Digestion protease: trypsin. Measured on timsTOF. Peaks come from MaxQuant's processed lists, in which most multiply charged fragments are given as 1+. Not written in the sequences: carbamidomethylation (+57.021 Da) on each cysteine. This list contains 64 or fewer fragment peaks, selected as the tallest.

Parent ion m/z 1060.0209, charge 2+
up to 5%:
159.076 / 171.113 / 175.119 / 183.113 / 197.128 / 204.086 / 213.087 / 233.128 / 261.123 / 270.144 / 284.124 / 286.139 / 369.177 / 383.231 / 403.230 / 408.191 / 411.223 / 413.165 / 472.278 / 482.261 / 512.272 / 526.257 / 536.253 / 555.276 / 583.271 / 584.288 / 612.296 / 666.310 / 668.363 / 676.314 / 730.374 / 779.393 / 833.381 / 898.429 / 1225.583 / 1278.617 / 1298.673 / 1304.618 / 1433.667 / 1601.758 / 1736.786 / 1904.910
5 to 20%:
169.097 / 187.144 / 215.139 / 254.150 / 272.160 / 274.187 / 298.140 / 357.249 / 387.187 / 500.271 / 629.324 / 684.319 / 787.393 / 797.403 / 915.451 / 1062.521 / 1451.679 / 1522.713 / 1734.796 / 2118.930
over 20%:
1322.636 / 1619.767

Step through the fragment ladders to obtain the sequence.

Neutral precursor mass: 2118.027 Da, from m/z 1060.0209 at charge 2+.

y ions: C-terminus first, starting mass water plus a proton (19.018):
y1 175.119: +156.101 = R
y2 274.187: +99.068 = V
y3 403.230: +129.043 = E
y5 629.324: +226.094 = maybe E + P; order not shown
y6 730.374: +101.050 = T
y7 787.393: +57.019 = G
y8 915.451: +128.058 = Q
y9 1062.521: +147.070 = F
y10 1225.583: +163.062 = Y
y11 1322.636: +97.053 = P
y12 1451.679: +129.043 = E
y13 1522.713: +71.034 = A
y14 1619.767: +97.054 = P
y15 1734.796: +115.029 = D
y17 1904.910: +170.114 = maybe A + V, or G + L/I; order not shown
What remains between the final y ion and the whole peptide (MH+)? 214.12 = maybe L/I + T; order not shown

We read the b series from the N-terminus, starting from a proton (1.007):
b2 215.139: +214.132 = maybe L/I + T; order not shown
b3 272.160: +57.021 = G
b5 500.271: +228.111 = maybe D + L/I, or E + V, or M + P; order not shown
b7 668.363: +168.092 = maybe A + P; order not shown
b8 797.403: +129.040 = E

Joining the ladders at b 272.160 and y 1734.796: 113.09 = L/I

Combined: <gap 214.132>GLDPAEPYFQGT<gap 226.094>EVR. These steps give only the mass of each gap. Any L could be I.

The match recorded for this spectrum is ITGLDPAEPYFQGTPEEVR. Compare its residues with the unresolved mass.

The gap of 214.132 is IT, calculated 214.132.
The gap of 226.094 is PE, calculated 226.095.
The peptide's calculated mass is 2118.027 Da.

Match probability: 99%
Marked peaks:
159.076,internal-TG
169.097,internal-PA
171.113,internal-GL
175.119,y1
187.144,a2
197.128,b2-H2O
213.087,internal-DP
215.139,b2
233.128,internal-PY-CO
254.150,b3-H2O
261.123,internal-PY
272.160,b3
274.187,y2
284.124,internal-DPA
286.139,internal-GLD
298.140,internal-PAE
387.187,internal-TGLD
403.230,y3
408.191,internal-PYF
413.165,internal-DPAE
472.278,a5
482.261,b5-H2O
500.271,b5
536.253,internal-PYFQ
612.296,y5-NH3
629.324,y5
668.363,b7
730.374,y6
779.393,b8-H2O
787.393,y7
797.403,b8
898.429,y8-NH3
915.451,y8
1062.521,y9
1225.583,y10
1304.618,y11-H2O
1322.636,y11
1433.667,y12-H2O
1451.679,y12
1522.713,y13
1601.758,y14-H2O
1619.767,y14
1734.796,y15
1904.910,y17